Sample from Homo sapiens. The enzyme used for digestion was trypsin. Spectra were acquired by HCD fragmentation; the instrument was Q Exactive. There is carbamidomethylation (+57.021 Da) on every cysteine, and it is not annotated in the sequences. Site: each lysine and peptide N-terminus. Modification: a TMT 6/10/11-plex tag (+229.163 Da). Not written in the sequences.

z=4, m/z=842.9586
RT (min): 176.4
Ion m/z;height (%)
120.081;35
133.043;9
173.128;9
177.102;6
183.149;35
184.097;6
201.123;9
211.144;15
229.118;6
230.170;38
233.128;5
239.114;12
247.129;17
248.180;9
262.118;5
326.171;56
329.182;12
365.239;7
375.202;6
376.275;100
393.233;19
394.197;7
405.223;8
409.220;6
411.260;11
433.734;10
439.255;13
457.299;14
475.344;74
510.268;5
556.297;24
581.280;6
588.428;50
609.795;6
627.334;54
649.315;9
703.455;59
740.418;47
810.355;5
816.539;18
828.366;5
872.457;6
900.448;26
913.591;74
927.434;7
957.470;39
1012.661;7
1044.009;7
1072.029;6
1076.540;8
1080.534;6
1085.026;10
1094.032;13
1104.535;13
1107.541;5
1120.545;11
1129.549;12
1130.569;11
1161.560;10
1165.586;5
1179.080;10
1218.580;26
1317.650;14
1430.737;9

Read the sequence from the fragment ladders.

The neutral mass is 3367.805 Da for the 4+ precursor at m/z 842.9586.

We read the y series from the C-terminus, starting from water plus a proton (19.018):
y1 376.275: +357.257 = K(+229.16)
y2 475.344: +99.069 = V
y3 588.428: +113.084 = L/I
y4 703.455: +115.027 = D
y5 816.539: +113.084 = L/I
y6 913.591: +97.052 = P
y7 1012.661: +99.070 = V
Step from the last y ion to MH+: 2356.15 = a gap, not read here

The b-ion series, read from the N-terminus, with a start of 1.007 (one proton):
b1 393.233: +392.226 = Y with the terminal +229.16
b2 556.297: +163.064 = Y
b3 627.334: +71.037 = A
b4 740.418: +113.084 = L/I
b5 900.448: +160.030 = C(+57.02)
b6 957.470: +57.022 = G
b7 1104.535: +147.065 = F
b8 1161.560: +57.025 = G
b9 1218.580: +57.020 = G
b10 1317.650: +99.070 = V
b11 1430.737: +113.087 = L/I

Across the two ladders, b 1430.737 to the complement of y 1012.661: 926.42 = a gap, not read here

These steps get as far as YYALCGFGGVL{926.42}VPLDLVK, leaving the gaps open. L is written for L/I.

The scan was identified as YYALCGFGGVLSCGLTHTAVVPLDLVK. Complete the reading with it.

SC(cam)GLTHTAV weighs 926.428, for the gap of 926.42.
The whole peptide comes to 3367.808 Da, against 3367.805 measured.

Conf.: 99%
Assigned peaks: 120.081 is F immonium, 133.043 is C(cam) immonium, 173.128 is int(LS-CO), 183.149 is int(PL-CO), 201.123 is int(LS), 211.144 is int(PL), 229.118 is int(LD), 230.170 is cleaved tag, 239.114 is int(TH), 262.118 is int(GFG), 326.171 is int(PLD), 365.239 is a(1), 376.275 is y(1), 393.233 is b(1), 409.220 is int(GLTH), 439.255 is int(PLDL), 457.299 is y(6)²⁺, 475.344 is y(2), 556.297 is b(2), 588.428 is y(3), 627.334 is b(3), 703.455 is y(4), 740.418 is b(4), 816.539 is y(5), 872.457 is a(5), 900.448 is b(5), 913.591 is y(6), 957.470 is b(6), 1012.661 is y(7), 1076.540 is a(7), 1085.026 is b(18)-H2O²⁺, 1094.032 is b(18)²⁺, 1104.535 is b(7), 1120.545 is b(19)-H2O²⁺, 1129.549 is b(19)²⁺, 1161.560 is b(8), 1179.080 is b(20)²⁺, 1218.580 is b(9), 1317.650 is b(10), 1430.737 is b(11)